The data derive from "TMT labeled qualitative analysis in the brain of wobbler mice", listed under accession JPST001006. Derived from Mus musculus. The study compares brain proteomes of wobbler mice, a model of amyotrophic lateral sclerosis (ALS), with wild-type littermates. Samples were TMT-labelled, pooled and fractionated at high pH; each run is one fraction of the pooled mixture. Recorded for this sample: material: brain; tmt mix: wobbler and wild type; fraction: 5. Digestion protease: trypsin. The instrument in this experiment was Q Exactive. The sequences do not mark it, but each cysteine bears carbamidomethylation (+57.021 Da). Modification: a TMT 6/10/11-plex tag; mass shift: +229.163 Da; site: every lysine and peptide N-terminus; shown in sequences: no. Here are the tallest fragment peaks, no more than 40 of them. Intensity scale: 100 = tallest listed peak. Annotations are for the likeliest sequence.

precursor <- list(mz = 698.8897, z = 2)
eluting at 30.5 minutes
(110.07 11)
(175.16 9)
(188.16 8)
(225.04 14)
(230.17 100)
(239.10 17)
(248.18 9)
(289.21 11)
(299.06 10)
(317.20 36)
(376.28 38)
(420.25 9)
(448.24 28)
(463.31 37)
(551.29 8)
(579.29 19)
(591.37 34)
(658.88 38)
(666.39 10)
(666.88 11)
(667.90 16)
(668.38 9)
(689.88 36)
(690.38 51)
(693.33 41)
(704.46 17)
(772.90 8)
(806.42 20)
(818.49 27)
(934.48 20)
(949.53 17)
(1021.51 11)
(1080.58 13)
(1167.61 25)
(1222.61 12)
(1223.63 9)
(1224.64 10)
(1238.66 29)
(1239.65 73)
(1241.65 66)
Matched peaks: 376.28 y1+ +K | 463.31 y2+ +S | 591.37 y3+ +Q | 704.46 y4+ +L | 818.49 y5+ +N | 949.53 y6+ +M | 1080.58 y7+ +M | 317.20 b1+ +S | 448.24 b2+ +M | 579.29 b3+ +M | 693.33 b4+ +N | 806.42 b5+ +L | 934.48 b6+ +Q | 1021.51 b7+ +S | 289.21 a1+ | 420.25 a2+ | 551.29 a3+ | 689.88 parent-H2O++ | 690.38 parent-NH3++ | 230.17 intact tag
Assignment: SMMNLQSK
ID confidence: 0.99
Calculated mass: 1395.7620 Da | Mass error: +2.0 ppm | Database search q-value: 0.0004 | Protein match: DNA topoisomerase 1 (Top1, Q04750) | Protein's organism: Mus musculus | Measured neutral mass: 1395.765 Da